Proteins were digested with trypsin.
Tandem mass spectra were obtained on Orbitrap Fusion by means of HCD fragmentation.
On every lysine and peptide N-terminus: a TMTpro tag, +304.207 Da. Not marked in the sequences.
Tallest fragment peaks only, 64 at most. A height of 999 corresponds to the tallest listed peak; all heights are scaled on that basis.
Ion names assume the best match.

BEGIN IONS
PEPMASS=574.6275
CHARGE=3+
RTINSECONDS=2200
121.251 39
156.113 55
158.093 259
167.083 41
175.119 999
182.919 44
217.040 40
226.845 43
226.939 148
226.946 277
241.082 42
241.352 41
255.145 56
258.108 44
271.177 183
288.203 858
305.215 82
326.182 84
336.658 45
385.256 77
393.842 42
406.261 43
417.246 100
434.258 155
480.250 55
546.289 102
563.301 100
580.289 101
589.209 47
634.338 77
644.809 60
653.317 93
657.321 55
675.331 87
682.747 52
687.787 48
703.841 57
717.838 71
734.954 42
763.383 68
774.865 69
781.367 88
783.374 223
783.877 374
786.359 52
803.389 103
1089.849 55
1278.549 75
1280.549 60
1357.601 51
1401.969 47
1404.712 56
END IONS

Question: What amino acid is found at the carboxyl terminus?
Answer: The residue is arginine (R).

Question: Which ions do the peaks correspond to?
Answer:
175.119	y1 +R
288.203	y2 +L
417.246	y3 +E
546.289	y4 +E
675.331	y5 +E
803.389	y6 +Q
480.250	y7++ +R
580.289	y9++ +AE
644.809	y10++ +E
434.258	b1 +E
563.301	b2 +E
634.338	b3 +A
763.383	b4 +E
653.317	b8++
717.838	b9++ +E
158.093	y1-NH3
271.177	y2-NH3
657.321	y5-H2O
786.359	y6-NH3
406.261	a1
258.108	internal-QE
305.215	whole tag

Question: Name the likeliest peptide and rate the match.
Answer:
  EEAERQEEELR, 99%

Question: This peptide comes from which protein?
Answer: Capping protein inhibiting regulator of actin dynamics (Cracd, A0ABK0LCY4), residues 347 to 357.

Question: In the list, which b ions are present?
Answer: b1, b2, b3, b4, b8 and b9.

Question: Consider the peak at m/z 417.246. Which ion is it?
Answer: Ion y3 is the peak at m/z 417.246: the last 3 residues (ELR), charge 1+.